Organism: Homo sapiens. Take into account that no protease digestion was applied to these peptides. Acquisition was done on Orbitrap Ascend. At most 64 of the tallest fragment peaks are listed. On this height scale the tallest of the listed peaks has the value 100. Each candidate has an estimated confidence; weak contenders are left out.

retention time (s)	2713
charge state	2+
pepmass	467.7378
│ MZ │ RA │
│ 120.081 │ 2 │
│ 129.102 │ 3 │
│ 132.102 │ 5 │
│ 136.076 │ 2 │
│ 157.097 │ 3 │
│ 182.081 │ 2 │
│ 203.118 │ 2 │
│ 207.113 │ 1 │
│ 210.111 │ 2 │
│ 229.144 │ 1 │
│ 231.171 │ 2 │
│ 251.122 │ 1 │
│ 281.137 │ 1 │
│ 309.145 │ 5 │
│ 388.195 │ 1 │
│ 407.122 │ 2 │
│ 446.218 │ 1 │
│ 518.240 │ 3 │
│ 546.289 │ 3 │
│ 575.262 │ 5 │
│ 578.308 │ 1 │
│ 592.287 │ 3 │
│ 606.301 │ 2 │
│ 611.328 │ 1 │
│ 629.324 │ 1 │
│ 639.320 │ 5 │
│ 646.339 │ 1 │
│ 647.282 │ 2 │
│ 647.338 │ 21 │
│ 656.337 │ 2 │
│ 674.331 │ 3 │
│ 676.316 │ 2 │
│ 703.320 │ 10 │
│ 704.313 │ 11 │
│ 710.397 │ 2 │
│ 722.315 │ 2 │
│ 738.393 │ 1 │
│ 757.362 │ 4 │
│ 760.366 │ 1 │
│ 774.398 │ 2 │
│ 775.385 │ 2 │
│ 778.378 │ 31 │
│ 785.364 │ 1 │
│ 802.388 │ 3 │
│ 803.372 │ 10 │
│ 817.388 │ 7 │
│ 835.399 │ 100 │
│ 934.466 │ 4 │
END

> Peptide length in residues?
It has 8 residues.

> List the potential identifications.
VGMTREEL - confident

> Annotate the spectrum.
a2 (129.102), y1 (132.102), b2 (157.097), GMTR internal (446.218), MTRE internal (518.240), y4 (546.289), y5-H2O (629.324), a6 (646.339), y5 (647.338), b6 (674.331), y6-H2O (760.366), y6 (778.378), b7-H2O (785.364), b7 (803.372), y7-H2O (817.388), y7 (835.399), prec (934.466)